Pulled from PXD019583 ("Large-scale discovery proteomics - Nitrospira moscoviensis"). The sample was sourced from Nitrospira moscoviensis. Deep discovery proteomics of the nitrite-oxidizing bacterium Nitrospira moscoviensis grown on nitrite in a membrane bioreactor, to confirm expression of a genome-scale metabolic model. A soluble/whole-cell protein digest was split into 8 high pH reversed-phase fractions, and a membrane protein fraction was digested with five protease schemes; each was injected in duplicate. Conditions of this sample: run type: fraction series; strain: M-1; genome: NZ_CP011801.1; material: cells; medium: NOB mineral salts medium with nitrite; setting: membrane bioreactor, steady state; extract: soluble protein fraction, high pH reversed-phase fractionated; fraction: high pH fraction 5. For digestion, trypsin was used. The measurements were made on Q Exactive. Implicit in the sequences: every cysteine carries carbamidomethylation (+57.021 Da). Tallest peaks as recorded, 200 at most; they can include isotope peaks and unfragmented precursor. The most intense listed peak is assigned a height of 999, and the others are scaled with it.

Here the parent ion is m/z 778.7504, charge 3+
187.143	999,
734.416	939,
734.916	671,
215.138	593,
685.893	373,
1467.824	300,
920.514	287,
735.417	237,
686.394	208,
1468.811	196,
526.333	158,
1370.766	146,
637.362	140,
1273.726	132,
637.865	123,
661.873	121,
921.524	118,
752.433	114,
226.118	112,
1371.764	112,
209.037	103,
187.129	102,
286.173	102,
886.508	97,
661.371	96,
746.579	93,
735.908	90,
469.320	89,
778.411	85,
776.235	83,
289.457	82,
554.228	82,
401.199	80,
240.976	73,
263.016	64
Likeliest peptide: TLADYGFVPPPQKPAPEGPPKK (confidence 90%)
PTMs: none | Molecular formula: C110H168N26O30 | Calculated monoisotopic mass: 2333.2420 Da | Precursor mass error: -5.4 ppm | Organism: Nitrospira moscoviensis | Measured neutral mass: 2333.229 Da | Order taken from the database: T1-L2, Y5-V8, P11-K13, P14-A15, P16-E17, P19-K22
What each peak is:
187.143  a2
215.138  b2
226.118  int(PQ)
286.173  b3
401.199  b4
469.320  y4
526.333  y5
637.362  y12²⁺
637.865  y12²⁺ M+1
685.893  y13²⁺
686.394  y13²⁺ M+1
734.416  y14²⁺
734.916  y14²⁺ M+1
735.417  y14²⁺ M+2
752.433  y7
920.514  y9
921.524  y9 M+1
1273.726  y12
1370.766  y13
1371.764  y13 M+1
1467.824  y14